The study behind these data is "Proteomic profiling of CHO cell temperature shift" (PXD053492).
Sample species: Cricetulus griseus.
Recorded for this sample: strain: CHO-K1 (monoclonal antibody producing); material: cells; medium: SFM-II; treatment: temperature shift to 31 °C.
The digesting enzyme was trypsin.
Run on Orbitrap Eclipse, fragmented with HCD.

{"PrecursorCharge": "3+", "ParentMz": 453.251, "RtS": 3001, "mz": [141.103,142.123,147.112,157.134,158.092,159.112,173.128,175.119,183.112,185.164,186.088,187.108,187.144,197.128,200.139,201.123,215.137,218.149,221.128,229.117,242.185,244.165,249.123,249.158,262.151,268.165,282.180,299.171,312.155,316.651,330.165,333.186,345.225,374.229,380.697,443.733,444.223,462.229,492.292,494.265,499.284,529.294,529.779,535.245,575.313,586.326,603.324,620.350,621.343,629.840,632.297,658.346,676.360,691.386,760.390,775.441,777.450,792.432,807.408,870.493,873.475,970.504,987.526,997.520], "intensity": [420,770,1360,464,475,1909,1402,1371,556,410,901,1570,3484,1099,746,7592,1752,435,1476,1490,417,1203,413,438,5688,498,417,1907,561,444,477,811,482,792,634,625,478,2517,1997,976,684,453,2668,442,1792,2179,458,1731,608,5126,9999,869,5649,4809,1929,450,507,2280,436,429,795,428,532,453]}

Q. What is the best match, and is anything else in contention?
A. VSLANLKPSADSR
Confidence: 99%
Competing matches: none

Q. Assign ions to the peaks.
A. 158.092 -> y1-NH3 | 159.112 -> a2 | 175.119 -> y1 | 187.108 -> b2 | 262.151 -> y2 | 282.180 -> b3-H2O | 299.171 -> LAN internal | 316.651 -> y6(2+) | 380.697 -> y7(2+) | 494.265 -> y9(2+) | 529.779 -> y10(2+) | 535.245 -> y5 | 586.326 -> y11(2+) | 629.840 -> y12(2+) | 632.297 -> y6 | 760.390 -> y7 | 873.475 -> y8 | 970.504 -> y9-NH3 | 987.526 -> y9
Likely interfering peptide: DITLEASR, charge 2, m/z 452.74; its peaks: 229.117 -> b2 | 330.165 -> b3 | 333.186 -> y3 | 462.229 -> y4 | 575.313 -> y5 | 676.360 -> y6